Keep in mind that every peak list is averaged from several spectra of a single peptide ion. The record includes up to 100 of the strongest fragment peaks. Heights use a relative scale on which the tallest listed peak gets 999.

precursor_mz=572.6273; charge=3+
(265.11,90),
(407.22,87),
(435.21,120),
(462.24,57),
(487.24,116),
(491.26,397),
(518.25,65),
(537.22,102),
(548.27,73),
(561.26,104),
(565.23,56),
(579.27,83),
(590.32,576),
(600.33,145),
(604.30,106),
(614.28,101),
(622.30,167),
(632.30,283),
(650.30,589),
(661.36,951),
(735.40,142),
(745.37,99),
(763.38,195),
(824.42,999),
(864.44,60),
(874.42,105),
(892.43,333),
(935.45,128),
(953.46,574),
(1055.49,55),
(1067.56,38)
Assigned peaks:
| m/z | ion |
|---|---|
| 824.42 | y7 |
| 661.36 | y6 |
| 650.30 | b7 |
| 590.32 | y5 |
| 953.46 | y8 |
| 491.26 | y4 |
| 892.43 | b9 |
| 632.30 | b7-H2O |
| 763.38 | b8 |
| 622.30 | a7 |
| 735.40 | a8 |
| 935.45 | y8-H2O |
| 435.21 | b4 |
| 874.42 | b9-H2O |
| 561.26 | b6-H2O |
| 745.37 | b8-H2O |
| 265.11 | b2 |
| 407.22 | a4 |
| 579.27 | b6 |
| 864.44 | a9 |
| 1055.49 | b10 |
Candidates, best first:
#1 YTGIGSAIEYAVC[Carbamidomethyl]ALK (99%)
Mods: carbamidomethylation on C13
Calculated mass: 1714.8600 Da
Intensity explained: 88%
Bonds covered: 9 of 15

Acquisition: Species: Zea mays. Method used for fragmentation: CID.